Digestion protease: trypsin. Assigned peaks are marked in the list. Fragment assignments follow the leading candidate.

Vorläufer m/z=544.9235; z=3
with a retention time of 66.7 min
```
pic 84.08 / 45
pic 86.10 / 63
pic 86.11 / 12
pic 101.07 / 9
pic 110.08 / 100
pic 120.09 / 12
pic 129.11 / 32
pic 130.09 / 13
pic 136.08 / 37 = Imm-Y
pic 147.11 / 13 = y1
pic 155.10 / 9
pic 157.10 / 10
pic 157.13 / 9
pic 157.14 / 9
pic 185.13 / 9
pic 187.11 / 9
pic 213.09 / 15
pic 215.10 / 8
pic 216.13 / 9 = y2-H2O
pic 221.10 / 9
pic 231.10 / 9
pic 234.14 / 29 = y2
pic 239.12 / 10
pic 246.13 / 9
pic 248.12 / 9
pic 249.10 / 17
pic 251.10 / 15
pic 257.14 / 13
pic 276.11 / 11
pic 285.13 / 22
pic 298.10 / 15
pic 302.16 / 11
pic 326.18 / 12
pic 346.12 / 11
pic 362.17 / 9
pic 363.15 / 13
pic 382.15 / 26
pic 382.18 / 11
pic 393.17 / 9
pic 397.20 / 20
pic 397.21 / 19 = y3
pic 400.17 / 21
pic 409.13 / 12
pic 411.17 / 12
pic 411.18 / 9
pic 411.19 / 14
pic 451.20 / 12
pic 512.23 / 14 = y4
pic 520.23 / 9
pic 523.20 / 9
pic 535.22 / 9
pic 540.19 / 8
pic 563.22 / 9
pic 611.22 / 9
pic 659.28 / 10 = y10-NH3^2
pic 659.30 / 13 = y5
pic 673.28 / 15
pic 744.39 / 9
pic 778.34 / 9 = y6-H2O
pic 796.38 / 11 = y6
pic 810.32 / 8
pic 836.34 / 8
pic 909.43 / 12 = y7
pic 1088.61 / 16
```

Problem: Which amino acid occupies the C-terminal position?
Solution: Lysine, written K.

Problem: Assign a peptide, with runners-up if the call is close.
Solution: LANQHC(cam)IHFDYSK
Assignment confidence: very high
Alternatives: none

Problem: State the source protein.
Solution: L-serine dehydratase (BB406_03080, A0A3N5D664, Helicobacter pylori), residues 98 to 110 (other genes whose proteins hold it: 3).

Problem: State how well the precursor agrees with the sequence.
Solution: The mass error is -1.7 ppm, as the calculated m/z is 544.9244.